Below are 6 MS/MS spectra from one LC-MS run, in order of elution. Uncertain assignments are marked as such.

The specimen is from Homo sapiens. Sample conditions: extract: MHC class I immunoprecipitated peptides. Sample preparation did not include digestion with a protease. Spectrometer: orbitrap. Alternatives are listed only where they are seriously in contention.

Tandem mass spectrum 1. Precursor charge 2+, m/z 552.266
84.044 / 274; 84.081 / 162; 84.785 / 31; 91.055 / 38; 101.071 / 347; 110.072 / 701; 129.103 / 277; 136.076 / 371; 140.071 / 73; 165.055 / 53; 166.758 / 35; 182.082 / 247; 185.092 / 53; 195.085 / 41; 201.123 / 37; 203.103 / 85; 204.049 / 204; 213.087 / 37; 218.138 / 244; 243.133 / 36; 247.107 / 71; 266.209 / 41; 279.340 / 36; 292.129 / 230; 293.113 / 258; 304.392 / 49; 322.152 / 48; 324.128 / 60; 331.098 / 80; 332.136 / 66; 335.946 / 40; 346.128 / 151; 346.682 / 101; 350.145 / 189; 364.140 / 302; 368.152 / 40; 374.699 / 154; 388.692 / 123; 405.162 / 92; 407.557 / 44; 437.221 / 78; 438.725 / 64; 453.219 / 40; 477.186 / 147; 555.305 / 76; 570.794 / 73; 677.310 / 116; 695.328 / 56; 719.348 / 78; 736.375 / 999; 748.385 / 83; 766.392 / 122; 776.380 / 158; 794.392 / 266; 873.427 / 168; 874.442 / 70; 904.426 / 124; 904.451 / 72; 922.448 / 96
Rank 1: ETHGRNVQY
P(correct): 95%
Source protein: Inositol 1,4,5-trisphosphate-gated calcium channel ITPR1 (ITPR1, Q14643) | Precursor neutral mass: 1102.517 Da | Order taken from the database: E1-T2, G4-N6
Explained peaks:
Imm-E-H2O 84.044
Imm-Q 101.071
Imm-H 110.072
Imm-Y 136.076
y1 182.082
a2 203.103
b2-H2O 213.087
y2-H2O 292.129
y2-NH3 293.113
b3-H2O 350.145
b3 368.152
b7-H2O++ 388.692
y7++ 437.221
b8-NH3++ 453.219
b6-H2O 677.310
b6 695.328
y6-NH3 719.348
y6 736.375
a7 766.392
b7-H2O 776.380
b7 794.392
y7 873.427
b8 922.448

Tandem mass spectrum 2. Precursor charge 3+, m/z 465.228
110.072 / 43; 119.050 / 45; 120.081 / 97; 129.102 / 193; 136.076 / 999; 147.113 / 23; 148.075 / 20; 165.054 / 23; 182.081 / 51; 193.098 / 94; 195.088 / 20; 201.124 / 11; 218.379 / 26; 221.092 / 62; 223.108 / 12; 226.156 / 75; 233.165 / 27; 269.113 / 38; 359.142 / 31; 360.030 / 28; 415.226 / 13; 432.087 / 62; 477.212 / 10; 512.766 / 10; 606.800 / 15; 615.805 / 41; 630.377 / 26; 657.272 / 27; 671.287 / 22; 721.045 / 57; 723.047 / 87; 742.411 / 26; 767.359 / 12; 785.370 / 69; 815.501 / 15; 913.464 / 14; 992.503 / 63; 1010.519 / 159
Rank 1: YGYPKKGHGHSY
P(correct): 99%
Source protein: Melanoma antigen recognized by T-cells 1 (MLANA, Q16655) | Precursor neutral mass: 1392.662 Da | Order taken from the database: G7-H10
Explained peaks:
Imm-H 110.072
Imm-Y 136.076
y1 182.081
a2 193.098
internal-GH 195.088
b2 221.092
internal-PK 226.156
y2 269.113
b11++ 606.800
y11++ 615.805
y6 657.272
y7-H2O 767.359
y7 785.370
y8 913.464
y9-H2O 992.503
y9 1010.519

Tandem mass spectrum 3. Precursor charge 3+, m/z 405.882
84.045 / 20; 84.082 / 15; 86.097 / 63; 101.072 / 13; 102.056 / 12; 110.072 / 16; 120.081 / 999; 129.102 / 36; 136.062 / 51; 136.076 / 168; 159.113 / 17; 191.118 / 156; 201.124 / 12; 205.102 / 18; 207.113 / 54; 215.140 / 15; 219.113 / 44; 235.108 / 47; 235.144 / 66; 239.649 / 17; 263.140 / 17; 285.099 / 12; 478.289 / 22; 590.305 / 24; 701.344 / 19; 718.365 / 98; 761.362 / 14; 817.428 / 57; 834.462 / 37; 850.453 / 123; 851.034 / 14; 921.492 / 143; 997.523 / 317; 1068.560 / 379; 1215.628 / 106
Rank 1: FAYVQERRF
P(correct): 99%
Source protein: Serine/threonine/tyrosine-interacting protein (STYX, Q8WUJ0) | Precursor neutral mass: 1214.624 Da | Order taken from the database: V4-E6, R7-F9
Explained peaks:
Imm-E-H2O 84.045
Imm-Q 101.072
Imm-E 102.056
Imm-F 120.081
Imm-Y 136.076
a2 191.118
internal-AY-CO 207.113
b2 219.113
internal-AY 235.108
internal-YV-CO 235.144
y3++ 239.649
internal-YV 263.140
y3 478.289
y4-NH3 590.305
y5-NH3 718.365
y6-NH3 817.428
y6 834.462
y7 997.523
y8 1068.560
p 1215.628

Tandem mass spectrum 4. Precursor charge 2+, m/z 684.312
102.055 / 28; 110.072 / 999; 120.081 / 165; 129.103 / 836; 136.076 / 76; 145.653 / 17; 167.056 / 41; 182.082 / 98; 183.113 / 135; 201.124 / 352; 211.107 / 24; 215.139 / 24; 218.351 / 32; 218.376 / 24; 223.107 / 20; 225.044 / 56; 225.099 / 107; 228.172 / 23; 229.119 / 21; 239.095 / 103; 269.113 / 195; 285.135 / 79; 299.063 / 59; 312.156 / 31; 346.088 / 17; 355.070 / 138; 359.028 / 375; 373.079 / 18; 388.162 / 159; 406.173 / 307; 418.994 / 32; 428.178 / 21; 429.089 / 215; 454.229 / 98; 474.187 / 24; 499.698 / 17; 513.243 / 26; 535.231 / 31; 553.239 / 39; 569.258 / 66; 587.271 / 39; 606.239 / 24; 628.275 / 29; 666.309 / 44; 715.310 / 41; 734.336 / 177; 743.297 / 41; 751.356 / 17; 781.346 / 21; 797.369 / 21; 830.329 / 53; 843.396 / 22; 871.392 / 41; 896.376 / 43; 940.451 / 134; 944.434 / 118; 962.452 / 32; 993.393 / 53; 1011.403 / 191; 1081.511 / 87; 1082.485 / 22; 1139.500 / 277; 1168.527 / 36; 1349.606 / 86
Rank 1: EVKDDDLFHSY
P(correct): 99%
Source protein: F-box only protein 22 (FBXO22, Q8NEZ5) | Precursor neutral mass: 1366.609 Da | Order taken from the database: E1-V2, D6-L7
Explained peaks:
a1 102.055
Imm-H 110.072
Imm-F 120.081
Imm-Y 136.076
y1 182.082
a2 201.124
b2-H2O 211.107
internal-HS 225.099
internal-VK 228.172
b2 229.119
y2 269.113
b5-H2O++ 285.135
internal-DDD 346.088
y3-H2O 388.162
y3 406.173
b4-H2O 454.229
internal-DLFH 513.243
y4-H2O 535.231
y4 553.239
b5-H2O 569.258
b5 587.271
y6 781.346
b7-H2O 797.369
y7 896.376
b8-H2O 944.434
b8 962.452
y8-H2O 993.393
y8 1011.403
b9-H2O 1081.511
b9-NH3 1082.485
y9 1139.500
b10-H2O 1168.527

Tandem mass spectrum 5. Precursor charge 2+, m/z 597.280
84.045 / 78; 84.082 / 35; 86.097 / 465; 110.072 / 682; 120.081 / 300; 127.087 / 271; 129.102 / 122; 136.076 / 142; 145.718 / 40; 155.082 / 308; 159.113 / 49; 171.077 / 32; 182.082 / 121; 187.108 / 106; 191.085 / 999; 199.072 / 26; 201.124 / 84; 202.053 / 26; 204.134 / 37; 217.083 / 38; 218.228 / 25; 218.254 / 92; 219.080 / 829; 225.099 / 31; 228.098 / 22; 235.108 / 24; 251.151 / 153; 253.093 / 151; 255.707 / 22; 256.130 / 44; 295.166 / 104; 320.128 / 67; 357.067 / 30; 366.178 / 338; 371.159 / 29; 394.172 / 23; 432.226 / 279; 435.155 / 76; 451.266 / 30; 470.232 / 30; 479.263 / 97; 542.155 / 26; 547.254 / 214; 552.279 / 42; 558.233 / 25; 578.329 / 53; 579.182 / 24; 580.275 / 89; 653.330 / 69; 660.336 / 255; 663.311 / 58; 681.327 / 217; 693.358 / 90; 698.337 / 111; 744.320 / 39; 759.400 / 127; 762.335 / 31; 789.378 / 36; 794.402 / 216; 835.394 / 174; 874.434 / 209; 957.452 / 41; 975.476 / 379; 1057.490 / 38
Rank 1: unidentified
Precursor neutral mass: 1192.545 Da

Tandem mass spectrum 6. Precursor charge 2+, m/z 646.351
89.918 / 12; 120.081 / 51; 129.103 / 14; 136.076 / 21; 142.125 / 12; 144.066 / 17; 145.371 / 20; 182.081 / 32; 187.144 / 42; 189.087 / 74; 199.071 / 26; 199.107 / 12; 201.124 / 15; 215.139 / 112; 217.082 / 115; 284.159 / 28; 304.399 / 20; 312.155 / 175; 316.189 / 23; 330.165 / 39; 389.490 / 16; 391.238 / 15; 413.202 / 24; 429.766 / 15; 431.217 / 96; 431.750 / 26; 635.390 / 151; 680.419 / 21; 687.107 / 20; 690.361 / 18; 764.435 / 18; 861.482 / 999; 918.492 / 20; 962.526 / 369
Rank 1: DTITPEIRALY
P(correct): 99%
Precursor neutral mass: 1290.687 Da | Order taken from the database: D1-T2, I7-L10
Explained peaks:
Imm-Y 136.076
y1 182.081
internal-TI-CO 187.144
a2 189.087
b2-H2O 199.071
internal-TP 199.107
internal-TI 215.139
b2 217.082
b3-H2O 312.155
internal-TIT 316.189
b3 330.165
b4-H2O 413.202
b4 431.217
y5 635.390
y6 764.435
y7 861.482
y8 962.526